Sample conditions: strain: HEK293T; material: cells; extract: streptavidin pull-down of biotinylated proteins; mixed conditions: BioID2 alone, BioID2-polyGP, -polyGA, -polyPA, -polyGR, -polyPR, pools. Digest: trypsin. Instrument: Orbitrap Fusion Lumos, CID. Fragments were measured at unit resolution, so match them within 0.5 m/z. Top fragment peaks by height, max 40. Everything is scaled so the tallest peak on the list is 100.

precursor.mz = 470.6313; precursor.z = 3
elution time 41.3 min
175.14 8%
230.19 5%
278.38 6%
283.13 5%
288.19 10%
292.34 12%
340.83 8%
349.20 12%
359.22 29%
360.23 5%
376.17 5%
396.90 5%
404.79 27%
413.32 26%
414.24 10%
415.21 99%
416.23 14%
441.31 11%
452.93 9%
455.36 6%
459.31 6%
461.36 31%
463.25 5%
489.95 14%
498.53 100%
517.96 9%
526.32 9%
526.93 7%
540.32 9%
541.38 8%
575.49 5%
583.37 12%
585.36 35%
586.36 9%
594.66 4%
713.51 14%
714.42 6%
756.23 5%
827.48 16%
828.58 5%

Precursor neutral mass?
1408.872 Da = 3 × (m/z − 1.00728).

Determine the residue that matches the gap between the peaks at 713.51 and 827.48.
The residue mass of asparagine (N) is 114.04, which matches the gap of 113.97.

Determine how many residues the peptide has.
Residue count: 11.

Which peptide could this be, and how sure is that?
GK[TMT6plex]PANQLLALR
Probability: 0.98
Next best: nothing close

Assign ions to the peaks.
175.14: y1+ | 288.19: y2+ | 292.34: b4++ | 349.20: b5++ | 359.22: y3+ | 360.23: y3+ iso1 | 413.32: b6++ | 415.21: b2+ | 416.23: b2+ iso1 | 455.36: y4-NH3+ | 498.53: y9++ | 526.32: b8++ | 583.37: b4+ | 585.36: y5+ | 586.36: y5+ iso1 | 713.51: y6+ | 714.42: y6+ iso1 | 827.48: y7+ | 828.58: y7+ iso1

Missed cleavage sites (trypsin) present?
It has none.

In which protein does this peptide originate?
Phospholipase A-2-activating protein (PLAA, Q9Y263), residues 651 to 661.

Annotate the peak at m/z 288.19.
m/z 288.19, ion y2+, the last 2 residues (LR), charge 1+.

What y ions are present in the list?
y1, y2, y3, y5, y6, y7 and y9.